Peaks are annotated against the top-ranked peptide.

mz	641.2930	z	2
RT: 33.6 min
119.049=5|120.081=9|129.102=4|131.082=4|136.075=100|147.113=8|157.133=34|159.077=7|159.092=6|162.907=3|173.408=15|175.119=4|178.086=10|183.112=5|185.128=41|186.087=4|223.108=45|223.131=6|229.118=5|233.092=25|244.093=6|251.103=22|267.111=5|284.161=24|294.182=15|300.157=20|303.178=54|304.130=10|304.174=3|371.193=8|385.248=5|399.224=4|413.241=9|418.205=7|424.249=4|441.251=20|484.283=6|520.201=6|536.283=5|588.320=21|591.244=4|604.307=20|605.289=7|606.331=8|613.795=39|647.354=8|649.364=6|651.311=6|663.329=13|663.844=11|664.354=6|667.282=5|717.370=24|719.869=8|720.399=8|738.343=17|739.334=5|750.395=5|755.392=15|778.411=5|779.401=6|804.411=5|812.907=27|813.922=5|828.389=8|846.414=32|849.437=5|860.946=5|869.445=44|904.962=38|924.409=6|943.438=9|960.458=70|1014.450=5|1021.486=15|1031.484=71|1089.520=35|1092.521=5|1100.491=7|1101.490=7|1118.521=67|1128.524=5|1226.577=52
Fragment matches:
147.113,y1 +K
294.182,y2 +F
441.251,y3 +F
588.320,y4 +F
717.370,y5 +E
846.414,y6 +E
960.458,y7 +N
1031.484,y8 +A
1118.521,y9 +S
251.103,b2 +YS
129.102,y1-H2O
828.389,y6-H2O
1014.450,y8-NH3
1101.490,y9-NH3
233.092,b2-H2O
304.130,b3-H2O
223.108,a2
131.082,int(SA-CO)
159.077,int(SA)
186.087,int(AN)
244.093,int(NE)
120.081,immonium F
136.075,immonium Y
ID: YSANEEFFFK
Confidence: very high, 99%
PTMs: none | Theoretical neutral mass: 1280.5714 Da | Precursor error: +0.1 ppm | Cleavages seen: 9 of 9 | Species: Ferrimicrobium acidiphilum | Precursor neutral mass: 1280.571 Da | Stretches of unproven order: none

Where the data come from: Organism(s): Ferrimicrobium acidiphilum DSM 19497. Conditions of this sample: strain: DSM 19497; material: cells. Proteolysis: trypsin. Instrument: Orbitrap Fusion; fragmentation: HCD.